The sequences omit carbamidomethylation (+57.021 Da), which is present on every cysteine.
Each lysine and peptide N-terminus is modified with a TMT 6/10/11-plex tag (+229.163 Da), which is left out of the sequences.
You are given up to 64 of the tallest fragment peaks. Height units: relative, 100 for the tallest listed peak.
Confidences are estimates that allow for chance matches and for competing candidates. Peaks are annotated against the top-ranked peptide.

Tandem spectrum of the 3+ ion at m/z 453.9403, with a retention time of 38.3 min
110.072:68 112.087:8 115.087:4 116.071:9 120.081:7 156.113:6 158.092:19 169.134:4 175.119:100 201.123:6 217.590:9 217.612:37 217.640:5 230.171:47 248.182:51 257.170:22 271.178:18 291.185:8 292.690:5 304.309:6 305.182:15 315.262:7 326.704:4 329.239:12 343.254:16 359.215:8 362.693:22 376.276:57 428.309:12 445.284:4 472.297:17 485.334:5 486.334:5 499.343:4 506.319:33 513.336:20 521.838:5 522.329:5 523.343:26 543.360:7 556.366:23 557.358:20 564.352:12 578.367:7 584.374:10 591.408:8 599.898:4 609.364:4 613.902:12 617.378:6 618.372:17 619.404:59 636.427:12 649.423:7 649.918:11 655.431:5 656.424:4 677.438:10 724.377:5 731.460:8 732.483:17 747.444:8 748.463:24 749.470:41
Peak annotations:
- 376.276: y1+ +K
- 523.343: y2+ +F
- 636.427: y3+ +L
- 359.215: b1+ +E
- 472.297: b2+ +L
- 609.364: b3+ +H
- 305.182: b3++
- 724.377: b4+ +D
- 362.693: b4++
- 506.319: y2-NH3+
- 619.404: y3-NH3+
- 110.072: imm H
- 120.081: imm F
- 230.171: tag ion
Rank 1: ELHDLFK
Chance of being right: 99%
Modifications: only the fixed ones
Mass error: +2.0 ppm
Matched intensity: 36%
Bond coverage: 6 of 6
Protein: Ufm1-specific protease 2 (Ufsp2, Q5XIB4)
Protein's organism: Rattus norvegicus
Measured neutral mass: 1358.799 Da
Order not shown by the fragments: none

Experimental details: The sample was obtained from Rattus norvegicus. Sample details: material: adenohypophysis; multiplexed conditions: negative control and GnRH (gonadorelin) treated. Digestion was done with trypsin. The peptide ions were fragmented by HCD; the mass spectrometer was Q Exactive HF.